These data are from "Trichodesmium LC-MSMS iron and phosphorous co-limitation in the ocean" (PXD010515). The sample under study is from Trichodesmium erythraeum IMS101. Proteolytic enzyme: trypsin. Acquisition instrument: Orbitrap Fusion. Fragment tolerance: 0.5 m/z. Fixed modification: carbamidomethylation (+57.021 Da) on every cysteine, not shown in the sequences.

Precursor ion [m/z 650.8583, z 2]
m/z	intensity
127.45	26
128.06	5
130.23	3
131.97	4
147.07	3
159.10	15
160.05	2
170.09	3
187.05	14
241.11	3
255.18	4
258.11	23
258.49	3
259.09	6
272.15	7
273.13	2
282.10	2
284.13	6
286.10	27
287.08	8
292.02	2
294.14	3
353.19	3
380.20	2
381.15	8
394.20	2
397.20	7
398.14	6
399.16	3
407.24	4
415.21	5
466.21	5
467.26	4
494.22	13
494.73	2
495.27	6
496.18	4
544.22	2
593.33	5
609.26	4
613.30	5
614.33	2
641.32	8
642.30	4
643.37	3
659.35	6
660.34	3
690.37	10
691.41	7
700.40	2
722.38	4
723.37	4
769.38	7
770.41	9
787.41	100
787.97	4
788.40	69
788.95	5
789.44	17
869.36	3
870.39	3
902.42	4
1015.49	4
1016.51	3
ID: VWLDPPWLFK - confident
Modified residues: none | Mass error: +0.4 ppm | Intensity explained: 39% | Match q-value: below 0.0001 | Source protein: Uncharacterized protein (Tery_3388, Q10Z35) | Residues: 152-161
Assignments:
y1: 147.07
immonium W: 159.10
a2: 258.11
b2: 286.10
y2: 294.14
b3-18: 381.15
y3: 407.24
y5: 690.37
y6-17: 770.41
y6: 787.41
y7: 902.42
y8: 1015.49